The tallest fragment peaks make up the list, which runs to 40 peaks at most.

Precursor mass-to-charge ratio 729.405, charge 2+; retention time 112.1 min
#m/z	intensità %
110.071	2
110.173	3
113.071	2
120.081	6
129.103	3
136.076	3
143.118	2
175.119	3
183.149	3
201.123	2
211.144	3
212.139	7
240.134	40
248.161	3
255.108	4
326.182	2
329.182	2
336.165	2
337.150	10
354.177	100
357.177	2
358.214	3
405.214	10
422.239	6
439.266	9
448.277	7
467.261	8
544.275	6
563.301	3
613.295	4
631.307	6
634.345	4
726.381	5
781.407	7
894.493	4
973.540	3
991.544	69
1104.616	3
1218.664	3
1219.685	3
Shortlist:
1. [Delta:H(2)C(2)]-VNNIPIFADSITK (prob. 80%)
2. none of these (prob. 20%)
Precursor neutral mass: 1456.795 Da
Matched peaks:
m/z 354.177: b3
m/z 991.544: y9
m/z 240.134: b2
m/z 337.150: b3-NH3
m/z 439.266: a4
m/z 467.261: b4
m/z 212.139: a2
m/z 781.407: y7
m/z 448.277: y4
m/z 120.081: imm F
m/z 544.275: int. PIFAD
m/z 631.307: int. PIFADS
m/z 634.345: y6
m/z 894.493: y8
m/z 211.144: int. IP
m/z 129.103: y1-H2O
m/z 358.214: int. PIF
m/z 248.161: y2
m/z 183.149: int. IP-CO
m/z 973.540: y9-H2O
m/z 1218.664: y11
m/z 563.301: y5
m/z 326.182: a3
m/z 336.165: b3-H2O
m/z 201.123: int. SI

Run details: The sample comes from Nematostella vectensis. Proteolysis was carried out with trypsin. Fragmentation: HCD; instrument: Q Exactive.